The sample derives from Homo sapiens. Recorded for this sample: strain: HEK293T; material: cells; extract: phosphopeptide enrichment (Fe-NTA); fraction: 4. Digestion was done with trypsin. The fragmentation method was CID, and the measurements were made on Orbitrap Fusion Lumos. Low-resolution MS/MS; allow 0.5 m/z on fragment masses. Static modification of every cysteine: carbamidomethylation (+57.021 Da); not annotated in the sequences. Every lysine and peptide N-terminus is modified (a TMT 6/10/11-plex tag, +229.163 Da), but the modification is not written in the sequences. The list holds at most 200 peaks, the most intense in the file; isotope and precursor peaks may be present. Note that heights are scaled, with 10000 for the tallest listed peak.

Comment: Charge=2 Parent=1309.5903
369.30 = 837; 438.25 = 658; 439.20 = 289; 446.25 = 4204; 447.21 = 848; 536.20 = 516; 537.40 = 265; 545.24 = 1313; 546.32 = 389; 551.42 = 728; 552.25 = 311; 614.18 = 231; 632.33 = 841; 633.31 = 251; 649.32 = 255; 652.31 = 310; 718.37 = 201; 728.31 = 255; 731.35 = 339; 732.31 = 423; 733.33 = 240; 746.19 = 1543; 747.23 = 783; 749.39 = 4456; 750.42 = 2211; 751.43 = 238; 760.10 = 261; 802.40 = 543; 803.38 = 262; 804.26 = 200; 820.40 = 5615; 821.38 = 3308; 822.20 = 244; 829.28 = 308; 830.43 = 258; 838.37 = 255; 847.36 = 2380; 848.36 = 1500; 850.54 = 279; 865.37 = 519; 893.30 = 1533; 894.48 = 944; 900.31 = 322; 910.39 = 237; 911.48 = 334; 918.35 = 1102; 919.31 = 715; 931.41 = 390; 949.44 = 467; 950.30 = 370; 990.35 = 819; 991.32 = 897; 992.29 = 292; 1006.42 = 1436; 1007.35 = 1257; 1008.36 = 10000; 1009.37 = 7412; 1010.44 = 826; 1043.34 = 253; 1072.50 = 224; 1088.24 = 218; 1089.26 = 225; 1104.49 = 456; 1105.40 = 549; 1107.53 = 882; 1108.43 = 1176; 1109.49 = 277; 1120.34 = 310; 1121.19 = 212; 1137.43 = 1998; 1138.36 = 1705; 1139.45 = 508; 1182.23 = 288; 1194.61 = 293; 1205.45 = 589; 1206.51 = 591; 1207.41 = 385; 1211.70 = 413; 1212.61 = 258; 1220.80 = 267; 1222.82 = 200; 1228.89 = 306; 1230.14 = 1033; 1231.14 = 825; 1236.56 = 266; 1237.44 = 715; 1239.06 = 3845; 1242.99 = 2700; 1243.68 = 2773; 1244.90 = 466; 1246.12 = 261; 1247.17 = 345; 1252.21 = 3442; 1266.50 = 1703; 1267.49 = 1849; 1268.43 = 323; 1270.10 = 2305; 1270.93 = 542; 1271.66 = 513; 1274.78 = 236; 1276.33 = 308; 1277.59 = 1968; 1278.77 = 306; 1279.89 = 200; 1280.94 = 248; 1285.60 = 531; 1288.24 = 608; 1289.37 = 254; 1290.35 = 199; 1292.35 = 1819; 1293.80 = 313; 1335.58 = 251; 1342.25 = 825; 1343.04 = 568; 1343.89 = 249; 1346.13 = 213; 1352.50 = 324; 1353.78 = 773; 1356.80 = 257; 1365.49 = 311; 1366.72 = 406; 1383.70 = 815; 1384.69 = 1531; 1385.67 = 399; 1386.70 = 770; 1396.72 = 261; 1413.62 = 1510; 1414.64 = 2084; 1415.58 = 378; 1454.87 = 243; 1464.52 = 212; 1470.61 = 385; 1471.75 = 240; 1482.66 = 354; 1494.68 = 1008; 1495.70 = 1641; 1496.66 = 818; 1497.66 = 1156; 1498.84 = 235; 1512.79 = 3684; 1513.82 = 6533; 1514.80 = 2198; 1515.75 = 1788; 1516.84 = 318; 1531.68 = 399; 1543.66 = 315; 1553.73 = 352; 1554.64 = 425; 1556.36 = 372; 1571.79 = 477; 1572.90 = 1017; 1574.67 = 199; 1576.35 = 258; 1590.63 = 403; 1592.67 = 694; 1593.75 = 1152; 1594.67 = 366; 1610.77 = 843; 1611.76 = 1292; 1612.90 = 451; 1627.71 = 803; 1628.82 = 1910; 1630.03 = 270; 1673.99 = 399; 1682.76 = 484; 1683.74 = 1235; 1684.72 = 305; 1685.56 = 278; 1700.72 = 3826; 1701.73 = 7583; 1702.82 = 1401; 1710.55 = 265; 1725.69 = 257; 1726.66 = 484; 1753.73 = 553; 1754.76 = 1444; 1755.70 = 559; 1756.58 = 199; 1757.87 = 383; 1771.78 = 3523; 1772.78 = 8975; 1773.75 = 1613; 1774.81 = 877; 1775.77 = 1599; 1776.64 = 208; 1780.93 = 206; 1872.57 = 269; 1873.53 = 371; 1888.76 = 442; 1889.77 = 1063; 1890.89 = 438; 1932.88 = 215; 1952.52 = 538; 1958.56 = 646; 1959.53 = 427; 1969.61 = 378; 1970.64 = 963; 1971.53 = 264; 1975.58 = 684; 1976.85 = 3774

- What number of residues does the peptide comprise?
  Peptide length = 21 residues.

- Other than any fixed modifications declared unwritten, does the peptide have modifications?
  Yes. On the peptide: phosphorylation on S18.

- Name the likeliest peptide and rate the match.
  TDVSNFDEEFTGEAPTLS(ph)PPR 0.98

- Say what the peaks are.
  - y3, 369.30
- y4-H3PO4, 438.25
- b2, 446.25
- b2 M+1, 447.21
- y4, 536.20
- b3, 545.24
- b3 M+1, 546.32
- y5-H3PO4, 551.42
- y5-H3PO4 M+1, 552.25
- b4, 632.33
- b4 M+1, 633.31
- y5, 649.32
- y6-H3PO4, 652.31
- a5, 718.37
- b5-H2O, 728.31
- b5, 746.19
- b5 M+1, 747.23
- y7-H3PO4, 749.39
- y8-H3PO4, 820.40
- y8-H3PO4 M+1, 821.38
- y7, 847.36
- y7 M+1, 848.36
- a6, 865.37
- b6, 893.30
- b6 M+1, 894.48
- y8, 918.35
- y8 M+1, 919.31
- y9-H3PO4, 949.44
- b7-H2O, 990.35
- b7-NH3, 991.32
- b7-NH3 M+1, 992.29
- y10-H3PO4, 1006.42
- b7, 1008.36
- b7 M+1, 1009.37
- y10, 1104.49
- y11-H3PO4, 1107.53
- b8, 1137.43
- b8 M+1, 1138.36
- y11, 1205.45
- b9, 1266.50
- y12-NH3, 1335.58
- y13-H3PO4, 1383.70
- b10, 1413.62
- b11-NH3, 1497.66
- b11-NH3 M+1, 1498.84
- y14-H3PO4, 1512.79
- b12-H2O, 1553.73
- b12-NH3, 1554.64
- b12, 1571.79
- y14-H2O, 1592.67
- y14-NH3, 1593.75
- y14-NH3 M+1, 1594.67
- y14, 1610.77
- y15-H3PO4, 1627.71
- b13-H2O, 1682.76
- b13-NH3, 1683.74
- b13-NH3 M+1, 1684.72
- b13, 1700.72
- y15, 1725.69
- b14-H2O, 1753.73
- b14-NH3, 1754.76
- b14-NH3 M+1, 1755.70
- b14, 1771.78
- y17-H3PO4, 1888.76

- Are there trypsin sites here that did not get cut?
  Count: 0.